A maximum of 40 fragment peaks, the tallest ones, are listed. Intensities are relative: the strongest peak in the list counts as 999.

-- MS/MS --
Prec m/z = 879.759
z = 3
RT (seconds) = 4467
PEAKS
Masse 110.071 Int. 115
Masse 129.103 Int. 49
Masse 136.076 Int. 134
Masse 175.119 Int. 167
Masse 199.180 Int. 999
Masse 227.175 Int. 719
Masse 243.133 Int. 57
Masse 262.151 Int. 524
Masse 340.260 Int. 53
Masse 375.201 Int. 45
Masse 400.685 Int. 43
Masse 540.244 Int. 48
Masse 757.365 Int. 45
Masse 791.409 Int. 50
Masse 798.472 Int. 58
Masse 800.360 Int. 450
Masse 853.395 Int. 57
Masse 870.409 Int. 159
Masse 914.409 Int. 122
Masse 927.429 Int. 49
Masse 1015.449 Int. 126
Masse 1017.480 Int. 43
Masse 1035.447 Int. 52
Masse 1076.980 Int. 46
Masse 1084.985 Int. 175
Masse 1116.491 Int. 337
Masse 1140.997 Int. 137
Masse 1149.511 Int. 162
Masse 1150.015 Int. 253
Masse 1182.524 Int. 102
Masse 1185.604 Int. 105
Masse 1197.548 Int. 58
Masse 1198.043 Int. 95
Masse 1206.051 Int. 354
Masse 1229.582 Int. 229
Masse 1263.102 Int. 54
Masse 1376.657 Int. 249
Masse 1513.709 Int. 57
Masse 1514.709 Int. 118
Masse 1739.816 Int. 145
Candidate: IIIESNNNPEHFLTTNPYYDSR (99%)
Modified residues: none | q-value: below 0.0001 | Species: Solanum lycopersicum | Observed mass: 2636.255 Da | Residues whose order the peaks leave open: S5-N7, P9-E10, P17-Y18, Y19-D20
Identified fragments: {"110.071": "imm(H)", "136.076": "imm(Y)", "175.119": "y1", "199.180": "a2", "227.175": "b2", "243.133": "int IE", "262.151": "y2", "340.260": "b3", "400.685": "y6++", "540.244": "y4", "757.365": "y12++", "800.360": "y6", "870.409": "y14++", "914.409": "y7", "927.429": "y15++", "1015.449": "y8", "1084.985": "y18++", "1116.491": "y9", "1140.997": "y19-NH3++", "1149.511": "y19++", "1150.015": "y19++ iso1", "1197.548": "y20-NH3++", "1198.043": "y20-NH3++ iso1", "1206.051": "y20++", "1229.582": "y10", "1376.657": "y11", "1513.709": "y12", "1739.816": "y14"}

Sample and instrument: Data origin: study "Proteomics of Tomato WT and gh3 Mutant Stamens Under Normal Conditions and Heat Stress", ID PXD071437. Sample source (organism): Solanum lycopersicum. Sample details: strain: Micro-Tom; material: stamens from 10 mm floral buds. Proteolysis was carried out with trypsin. The spectra were recorded on Q Exactive.